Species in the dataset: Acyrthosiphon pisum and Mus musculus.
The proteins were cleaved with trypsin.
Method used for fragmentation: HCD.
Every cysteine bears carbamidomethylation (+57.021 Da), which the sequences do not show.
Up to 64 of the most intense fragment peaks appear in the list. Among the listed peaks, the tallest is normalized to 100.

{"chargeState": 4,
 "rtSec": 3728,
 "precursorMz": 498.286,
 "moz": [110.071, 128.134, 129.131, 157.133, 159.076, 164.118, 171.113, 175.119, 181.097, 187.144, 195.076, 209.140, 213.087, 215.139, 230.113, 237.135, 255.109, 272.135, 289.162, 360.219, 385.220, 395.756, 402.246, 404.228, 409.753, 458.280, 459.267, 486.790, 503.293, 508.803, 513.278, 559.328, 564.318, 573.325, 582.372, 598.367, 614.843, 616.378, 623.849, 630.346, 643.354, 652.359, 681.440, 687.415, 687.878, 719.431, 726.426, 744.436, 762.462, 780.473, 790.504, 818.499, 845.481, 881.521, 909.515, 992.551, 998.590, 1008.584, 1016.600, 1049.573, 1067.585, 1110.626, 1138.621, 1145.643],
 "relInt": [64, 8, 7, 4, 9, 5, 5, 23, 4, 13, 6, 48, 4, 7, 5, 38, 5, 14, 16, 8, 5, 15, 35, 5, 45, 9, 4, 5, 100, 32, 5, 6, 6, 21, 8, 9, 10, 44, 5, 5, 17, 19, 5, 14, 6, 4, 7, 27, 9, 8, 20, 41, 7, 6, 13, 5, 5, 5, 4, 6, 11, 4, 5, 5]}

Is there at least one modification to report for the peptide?
No, none.

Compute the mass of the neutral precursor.
Multiplying (m/z − 1.00728) by 4 gives a neutral mass of 1989.115 Da.

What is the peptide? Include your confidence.
HVGLRVGVPTETGALTLNR - 0.99

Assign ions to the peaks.
110.071 is H immonium, 159.076 is TG internal, 171.113 is GL internal, 175.119 is y1, 187.144 is LT-CO internal, 209.140 is a2, 215.139 is LT internal, 230.113 is TGA internal, 237.135 is b2, 272.135 is y2-NH3, 289.162 is y2, 360.219 is b7^2+, 385.220 is y3-NH3, 402.246 is y3, 409.753 is b8^2+, 458.280 is b9^2+, 503.293 is y4, 508.803 is b10^2+, 564.318 is b11-H2O^2+, 573.325 is b11^2+, 598.367 is y5-H2O, 614.843 is b12-H2O^2+, 616.378 is y5, 623.849 is b12^2+, 643.354 is b13-H2O^2+, 652.359 is b13^2+, 687.415 is y6, 687.878 is b14^2+, 719.431 is b7, 726.426 is y7-H2O, 744.436 is y7, 790.504 is a8, 818.499 is b8, 845.481 is y8, 998.590 is b10-H2O, 1016.600 is b10, 1145.643 is b11

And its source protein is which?
3-ketoacyl-CoA thiolase, mitochondrial (Acaa2, Q8BWT1, Mus musculus), residues 72 to 90.

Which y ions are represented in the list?
y1, y2, y3, y4, y5, y6, y7 and y8.